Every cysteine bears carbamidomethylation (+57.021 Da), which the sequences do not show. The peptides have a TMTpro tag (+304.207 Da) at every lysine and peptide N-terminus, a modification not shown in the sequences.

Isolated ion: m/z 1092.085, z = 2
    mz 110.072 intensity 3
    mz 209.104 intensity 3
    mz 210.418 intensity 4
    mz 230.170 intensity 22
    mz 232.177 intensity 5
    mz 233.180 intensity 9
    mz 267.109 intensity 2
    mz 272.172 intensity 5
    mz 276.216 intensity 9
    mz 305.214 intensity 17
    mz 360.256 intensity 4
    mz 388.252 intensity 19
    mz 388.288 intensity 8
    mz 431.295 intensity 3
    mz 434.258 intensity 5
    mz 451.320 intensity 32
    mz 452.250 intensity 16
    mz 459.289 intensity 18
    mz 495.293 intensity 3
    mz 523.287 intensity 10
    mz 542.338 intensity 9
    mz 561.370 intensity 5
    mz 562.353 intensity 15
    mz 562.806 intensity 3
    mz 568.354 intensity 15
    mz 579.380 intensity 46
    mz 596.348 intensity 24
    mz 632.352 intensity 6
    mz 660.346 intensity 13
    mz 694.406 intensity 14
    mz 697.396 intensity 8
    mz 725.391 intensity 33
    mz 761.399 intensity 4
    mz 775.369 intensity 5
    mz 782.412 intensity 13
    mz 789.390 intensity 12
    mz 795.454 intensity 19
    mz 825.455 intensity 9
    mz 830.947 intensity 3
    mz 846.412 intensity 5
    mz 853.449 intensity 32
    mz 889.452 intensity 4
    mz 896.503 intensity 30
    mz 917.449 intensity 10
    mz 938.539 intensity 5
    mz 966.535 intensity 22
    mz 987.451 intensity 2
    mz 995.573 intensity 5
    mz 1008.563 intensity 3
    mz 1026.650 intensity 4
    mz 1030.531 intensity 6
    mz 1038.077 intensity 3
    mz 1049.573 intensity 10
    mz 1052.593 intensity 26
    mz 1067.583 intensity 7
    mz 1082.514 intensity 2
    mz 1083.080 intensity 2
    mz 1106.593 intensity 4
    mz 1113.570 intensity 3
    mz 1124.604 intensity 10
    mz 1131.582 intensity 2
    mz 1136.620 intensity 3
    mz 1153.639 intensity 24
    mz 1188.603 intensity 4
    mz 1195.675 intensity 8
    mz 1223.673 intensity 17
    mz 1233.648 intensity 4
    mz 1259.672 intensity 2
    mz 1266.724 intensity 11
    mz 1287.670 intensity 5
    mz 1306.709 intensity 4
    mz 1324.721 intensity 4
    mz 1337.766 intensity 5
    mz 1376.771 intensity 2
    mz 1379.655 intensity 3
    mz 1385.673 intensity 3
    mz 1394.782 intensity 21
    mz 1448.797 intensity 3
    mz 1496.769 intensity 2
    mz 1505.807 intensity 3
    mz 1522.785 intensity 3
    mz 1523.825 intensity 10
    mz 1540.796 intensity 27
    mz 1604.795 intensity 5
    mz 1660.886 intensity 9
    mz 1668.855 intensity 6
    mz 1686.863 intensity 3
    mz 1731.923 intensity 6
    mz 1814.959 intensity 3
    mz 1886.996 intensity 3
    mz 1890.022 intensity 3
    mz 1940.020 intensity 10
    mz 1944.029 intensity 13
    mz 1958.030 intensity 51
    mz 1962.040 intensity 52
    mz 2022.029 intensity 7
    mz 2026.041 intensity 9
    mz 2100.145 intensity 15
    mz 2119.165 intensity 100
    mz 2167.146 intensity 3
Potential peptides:
1. M[Oxidation]AHEGALTGVTTDQK, probability 99%
Formula: C80[13C]14H157N21[15N]4O31S | Monoisotopic mass: 2182.1549 Da | Bonds covered: 14 of 14 | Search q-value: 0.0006 | Protein match: Titin (TTN, Q8WZ42) | Residues: 1822-1836 | Protein's organism: Homo sapiens | Precursor neutral mass: 2182.155 Da | Residues whose order the peaks leave open: none
Ions assigned: 110.07 -> H immonium | 305.21 -> intact tag | 451.32 -> y1+ | 452.25 -> b1+ | 459.29 -> b2-CH4SO+ | 495.29 -> a2+ | 523.29 -> b2+ | 561.37 -> y2-H2O+ | 562.35 -> y2-NH3+ | 579.38 -> y2+ | 596.35 -> b3-CH4SO+ | 632.35 -> a3+ | 660.35 -> b3+ | 694.41 -> y3+ | 725.39 -> b4-CH4SO+ | 761.40 -> a4+ | 782.41 -> b5-CH4SO+ | 789.39 -> b4+ | 795.45 -> y4+ | 830.95 -> y13++ | 846.41 -> b5+ | 853.45 -> b6-CH4SO+ | 889.45 -> a6+ | 896.50 -> y5+ | 917.45 -> b6+ | 966.54 -> b7-CH4SO+ | 995.57 -> y6+ | 1030.53 -> b7+ | 1052.59 -> y7+ | 1067.58 -> b8-CH4SO+ | 1083.08 -> precursor-H2O++ | 1113.57 -> b8-H2O+ | 1124.60 -> b9-CH4SO+ | 1131.58 -> b8+ | 1136.62 -> y8-NH3+ | 1153.64 -> y8+ | 1188.60 -> b9+ | 1223.67 -> b10-CH4SO+ | 1259.67 -> a10+ | 1266.72 -> y9+ | 1287.67 -> b10+ | 1324.72 -> b11-CH4SO+ | 1337.77 -> y10+ | 1376.77 -> y11-H2O+ | 1394.78 -> y11+ | 1505.81 -> y12-H2O+ | 1523.83 -> y12+ | 1540.80 -> b13-CH4SO+ | 1604.80 -> b13+ | 1660.89 -> y13+ | 1668.86 -> b14-CH4SO+ | 1731.92 -> y14+

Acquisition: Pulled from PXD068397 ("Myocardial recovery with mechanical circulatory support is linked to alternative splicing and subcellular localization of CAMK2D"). Sample from Homo sapiens. Protease used: trypsin. Spectra were acquired on Q Exactive HF-X. Fragments with a clear isotope pattern were recalculated as singly charged ions.